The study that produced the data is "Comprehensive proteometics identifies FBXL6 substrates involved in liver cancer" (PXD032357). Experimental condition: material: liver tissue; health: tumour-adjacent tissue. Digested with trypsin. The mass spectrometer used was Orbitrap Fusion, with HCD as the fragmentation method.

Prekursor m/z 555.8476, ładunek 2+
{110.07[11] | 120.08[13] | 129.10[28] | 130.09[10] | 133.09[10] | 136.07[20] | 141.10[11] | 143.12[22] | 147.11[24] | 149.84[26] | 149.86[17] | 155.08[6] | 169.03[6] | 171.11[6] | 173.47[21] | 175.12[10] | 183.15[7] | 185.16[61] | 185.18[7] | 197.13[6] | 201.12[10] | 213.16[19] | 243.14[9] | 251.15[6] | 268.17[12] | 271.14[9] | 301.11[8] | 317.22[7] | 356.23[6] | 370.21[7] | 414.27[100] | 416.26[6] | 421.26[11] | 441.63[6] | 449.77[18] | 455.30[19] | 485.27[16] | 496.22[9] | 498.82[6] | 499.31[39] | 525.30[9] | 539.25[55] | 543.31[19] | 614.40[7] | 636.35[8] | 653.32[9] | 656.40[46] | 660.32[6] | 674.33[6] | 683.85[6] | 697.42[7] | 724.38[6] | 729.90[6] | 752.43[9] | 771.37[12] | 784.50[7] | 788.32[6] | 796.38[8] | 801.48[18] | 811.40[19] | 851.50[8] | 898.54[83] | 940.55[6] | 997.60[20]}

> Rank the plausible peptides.
* LVK(gg)LEPGLK - firm, 99%

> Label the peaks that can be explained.
129.10 y1-H2O; 130.09 y1-NH3; 143.12 int. GL-CO; 147.11 y1; 155.08 int. PG; 171.11 int. GL; 185.16 a2; 213.16 b2; 268.17 int. PGL; 317.22 y3; 356.23 int. K(gg)L; 414.27 y4; 449.77 y7^2; 455.30 b3; 485.27 int. K(gg)LE; 499.31 y8^2; 543.31 y5; 656.40 y6; 851.50 b7; 898.54 y7; 997.60 y8

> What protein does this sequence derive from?
Hydroxyacylglutathione hydrolase, mitochondrial (Hagh, Q99KB8), residues 115 to 123.

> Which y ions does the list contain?
y1, y3, y4, y5, y6, y7 and y8.

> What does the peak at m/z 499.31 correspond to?
For m/z 499.31, the assignment is y8^2: the last 8 residues (VKLEPGLK), charge 2+.